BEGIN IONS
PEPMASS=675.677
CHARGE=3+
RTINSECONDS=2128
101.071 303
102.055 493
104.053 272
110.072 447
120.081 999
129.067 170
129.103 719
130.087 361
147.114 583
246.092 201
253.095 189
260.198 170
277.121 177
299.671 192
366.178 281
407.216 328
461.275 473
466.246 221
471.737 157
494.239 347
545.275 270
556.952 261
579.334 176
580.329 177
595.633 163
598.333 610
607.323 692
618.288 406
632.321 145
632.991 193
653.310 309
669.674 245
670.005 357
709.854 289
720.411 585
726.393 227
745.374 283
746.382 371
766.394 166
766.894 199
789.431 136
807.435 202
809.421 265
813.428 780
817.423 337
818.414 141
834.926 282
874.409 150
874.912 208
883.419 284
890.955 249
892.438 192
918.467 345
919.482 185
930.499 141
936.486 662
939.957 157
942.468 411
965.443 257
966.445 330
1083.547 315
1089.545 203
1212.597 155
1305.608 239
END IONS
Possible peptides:
1. GALDHLISEFESQHSNIK (99%)
Intensity explained: 79% | Cleavages seen: 15 of 17 | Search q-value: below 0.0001 | Source protein: Bacterial extracellular solute-binding protein (DEACI_4041, A0A8S0W5J7) | Protein positions: 56-73 | Species: Acididesulfobacillus acetoxydans | Precursor neutral mass: 2024.009 Da
Peaks accounted for: 147.114 (y1 +K), 260.198 (y2 +I), 461.275 (y4 +SN), 598.333 (y5 +H), 299.671 (y5(2+)), 726.393 (y6 +Q), 813.428 (y7 +S), 407.216 (y7(2+)), 942.468 (y8 +E), 471.737 (y8(2+)), 1089.545 (y9 +F), 545.275 (y9(2+)), 1305.608 (y11 +SE), 653.310 (y11(2+)), 709.854 (y12(2+) +I), 766.394 (y13(2+) +L), 834.926 (y14(2+) +H), 892.438 (y15(2+) +D), 632.991 (y16(3+) +L), 129.067 (b2 +GA), 494.239 (b5 +LDH), 607.323 (b6 +L), 720.411 (b7 +I), 807.435 (b8 +S), 936.486 (b9 +E), 1083.547 (b10 +F), 1212.597 (b11 +E), 883.419 (b16(2+)), 939.957 (b17(2+) +I), 129.103 (y1-18), 130.087 (y1-17), 580.329 (y5-18), 789.431 (b8-18), 918.467 (b9-18), 874.409 (b16-18(2+)), 874.912 (b16-17(2+)), 101.071 (a2), 466.246 (a5), 669.674 (precursor-18(3+)), 670.005 (precursor-17(3+)), 253.095 (internal DH), 277.121 (internal EF), 366.178 (internal LDH), 102.055 (imm E), 110.072 (imm H), 120.081 (imm F), 766.894 (y13(2+) iso1)
Likely interfering peptide: MNYKDIAEMLAKAENER, charge 3, m/z 676.00; its peaks: 246.092 (b2), 618.288 (y5), 746.382 (y6), 817.423 (y7), 965.443 (b8)

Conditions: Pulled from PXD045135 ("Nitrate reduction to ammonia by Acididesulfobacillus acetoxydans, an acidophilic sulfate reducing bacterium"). Sample: Acididesulfobacillus acetoxydans. Conditions of this sample: strain: DSM 29876; material: cells; medium: anoxic basal medium with glycerol and yeast extract; time: mid-exponential phase; treatment: nitrate as electron acceptor (20 mM nitrate). Cleaved with trypsin. Setup: Orbitrap Exploris 480, HCD.